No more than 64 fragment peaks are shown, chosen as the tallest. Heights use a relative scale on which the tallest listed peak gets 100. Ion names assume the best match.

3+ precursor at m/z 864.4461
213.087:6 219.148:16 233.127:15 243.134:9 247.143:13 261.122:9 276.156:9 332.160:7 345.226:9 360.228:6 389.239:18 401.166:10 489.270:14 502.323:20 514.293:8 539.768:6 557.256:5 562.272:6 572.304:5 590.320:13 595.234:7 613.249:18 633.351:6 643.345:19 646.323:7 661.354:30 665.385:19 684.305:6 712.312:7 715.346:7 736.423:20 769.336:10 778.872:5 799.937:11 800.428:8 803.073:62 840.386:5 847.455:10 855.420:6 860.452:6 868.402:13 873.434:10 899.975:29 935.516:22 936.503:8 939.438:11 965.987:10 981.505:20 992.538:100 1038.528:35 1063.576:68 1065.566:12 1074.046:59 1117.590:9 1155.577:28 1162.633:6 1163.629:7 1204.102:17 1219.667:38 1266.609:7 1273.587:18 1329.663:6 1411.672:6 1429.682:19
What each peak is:
m/z 276.156: y2
m/z 389.239: y3
m/z 502.323: y4
m/z 665.385: y5
m/z 736.423: y6
m/z 935.516: y8
m/z 992.538: y9
m/z 1063.576: y10
m/z 1219.667: y12
m/z 965.987: y19^2
m/z 247.143: b2
m/z 360.228: b3
m/z 489.270: b4
m/z 590.320: b5
m/z 661.354: b6
m/z 873.434: b8
m/z 1273.587: b12
m/z 1429.682: b14
m/z 847.455: y7-NH3
m/z 572.304: b5-H2O
m/z 643.345: b6-H2O
m/z 855.420: b8-H2O
m/z 1411.672: b14-H2O
m/z 219.148: a2
m/z 213.087: internal PD
m/z 243.134: internal LE
m/z 401.166: internal DPTS
m/z 557.256: internal PTSDVG
m/z 613.249: internal PDPTSD
Leading candidate: FVLETAPDPTSDVGVAGAQAYILEK
Certainty: 0.99
Next best: nothing close
Elemental formula: C117H183N27O39; Theoretical neutral mass: 2590.3166 Da; Mass error: -0.1 ppm; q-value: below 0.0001; Measured neutral mass: 2590.316 Da; Stretches of unproven order: F1-V2, P7-D8, P9-D12, A18-Q19, E24-K25

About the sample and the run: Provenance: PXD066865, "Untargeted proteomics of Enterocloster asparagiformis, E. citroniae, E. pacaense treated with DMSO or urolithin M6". Conditions of this sample: material: cell lysate; treatment: vehicle (DMSO); time: 4 h. The protease used was trypsin. Acquisition instrument: Orbitrap Fusion.